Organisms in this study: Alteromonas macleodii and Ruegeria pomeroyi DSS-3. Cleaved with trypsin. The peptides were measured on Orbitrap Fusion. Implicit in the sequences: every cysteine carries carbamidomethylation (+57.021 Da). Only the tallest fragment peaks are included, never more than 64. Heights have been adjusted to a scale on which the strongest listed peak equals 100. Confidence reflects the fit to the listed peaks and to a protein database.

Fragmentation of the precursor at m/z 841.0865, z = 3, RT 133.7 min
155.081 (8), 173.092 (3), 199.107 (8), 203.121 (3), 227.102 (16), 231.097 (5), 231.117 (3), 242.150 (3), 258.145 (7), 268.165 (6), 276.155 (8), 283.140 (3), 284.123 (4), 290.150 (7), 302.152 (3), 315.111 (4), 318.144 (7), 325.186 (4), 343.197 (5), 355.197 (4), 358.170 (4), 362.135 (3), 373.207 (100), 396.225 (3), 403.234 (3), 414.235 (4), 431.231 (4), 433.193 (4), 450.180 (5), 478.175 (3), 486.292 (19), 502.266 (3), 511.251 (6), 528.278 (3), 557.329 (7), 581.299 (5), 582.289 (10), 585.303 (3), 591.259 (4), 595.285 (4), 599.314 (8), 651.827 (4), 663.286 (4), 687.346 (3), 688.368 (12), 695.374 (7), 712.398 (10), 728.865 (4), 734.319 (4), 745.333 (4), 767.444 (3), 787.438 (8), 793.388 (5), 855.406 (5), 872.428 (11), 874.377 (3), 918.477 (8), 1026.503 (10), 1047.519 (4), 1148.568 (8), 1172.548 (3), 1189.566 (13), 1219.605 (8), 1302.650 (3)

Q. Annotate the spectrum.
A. y(3) 373.207, y(4) 486.292, int PE 227.102, b(12) 1189.566, y(6) 688.368, b(9) 872.428, b(11) 1026.503, b(7)-NH3 582.289, b(8) 712.398, y(10) 1148.568, y(7) 787.438, y(8) 918.477, y(11) 1219.605, int PE-CO 199.107, b(7) 599.314, int PG 155.081, y(2) 276.155, b(8)-NH3 695.374, int PGY 318.144, y(5) 557.329, y(2)-H2O 258.145, b(6)-NH3 511.251, int TE 231.097, b(7)-H2O 581.299, b(9)-NH3 855.406, b(4) 343.197, b(4)-H2O 325.186, y(9) 1047.519, y(3)-H2O 355.197, int MVMA 433.193, int CPG 315.111, b(5) 414.235, int PGYI 431.231, int TANA 358.170, int PGYIA 502.266, b(6) 528.278, b(5)-H2O 396.225, int CPGY 478.175, int MV 231.117, b(13) 1302.650, int MV-CO 203.121, b(3) 242.150, int TA 173.092, b(12)-NH3 1172.548, int TEM 362.135, int VMA 302.152

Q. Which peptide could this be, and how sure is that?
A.
1. AGITANAICPGYIATEMVMAIPEK | 99%

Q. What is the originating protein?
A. Acetoacetyl-CoA reductase (phbB, Q5LXA9, Ruegeria pomeroyi), residues 168 to 191.

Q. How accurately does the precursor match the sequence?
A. The calculated m/z comes out at 841.0882, for an error of -2.0 ppm.

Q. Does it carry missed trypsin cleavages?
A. Zero missed sites.

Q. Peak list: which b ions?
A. b3, b4, b5, b6, b7, b8, b9, b11, b12 and b13.